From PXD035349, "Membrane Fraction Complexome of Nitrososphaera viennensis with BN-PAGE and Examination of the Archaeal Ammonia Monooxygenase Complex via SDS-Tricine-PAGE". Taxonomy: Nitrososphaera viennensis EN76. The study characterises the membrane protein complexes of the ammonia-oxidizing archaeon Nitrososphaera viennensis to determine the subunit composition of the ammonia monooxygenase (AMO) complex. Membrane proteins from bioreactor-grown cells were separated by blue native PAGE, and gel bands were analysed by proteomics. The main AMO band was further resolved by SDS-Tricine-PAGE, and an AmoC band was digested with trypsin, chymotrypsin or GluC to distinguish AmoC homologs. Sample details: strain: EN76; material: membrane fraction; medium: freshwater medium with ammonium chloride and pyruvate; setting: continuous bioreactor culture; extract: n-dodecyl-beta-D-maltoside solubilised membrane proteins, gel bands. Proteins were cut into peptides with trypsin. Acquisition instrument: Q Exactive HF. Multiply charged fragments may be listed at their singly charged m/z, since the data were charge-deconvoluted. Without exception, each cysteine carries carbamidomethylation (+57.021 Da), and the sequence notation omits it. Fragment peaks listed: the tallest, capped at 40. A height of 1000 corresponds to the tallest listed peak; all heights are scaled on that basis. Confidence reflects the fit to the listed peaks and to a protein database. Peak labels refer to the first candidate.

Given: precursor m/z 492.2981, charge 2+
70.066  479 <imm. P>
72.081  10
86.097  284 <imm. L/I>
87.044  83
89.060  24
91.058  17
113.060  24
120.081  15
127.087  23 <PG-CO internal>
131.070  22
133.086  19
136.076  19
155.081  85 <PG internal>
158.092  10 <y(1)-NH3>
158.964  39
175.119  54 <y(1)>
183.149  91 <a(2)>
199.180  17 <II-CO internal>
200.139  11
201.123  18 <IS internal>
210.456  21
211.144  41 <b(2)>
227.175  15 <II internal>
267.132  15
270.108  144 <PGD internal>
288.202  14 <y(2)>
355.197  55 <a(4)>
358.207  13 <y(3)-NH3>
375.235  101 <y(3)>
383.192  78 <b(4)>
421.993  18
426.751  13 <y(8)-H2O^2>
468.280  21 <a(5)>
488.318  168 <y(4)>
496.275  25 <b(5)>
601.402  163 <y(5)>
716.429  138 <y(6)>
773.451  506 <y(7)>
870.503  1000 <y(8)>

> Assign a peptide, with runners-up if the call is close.
  LPGDIISIR (near certain, 99%)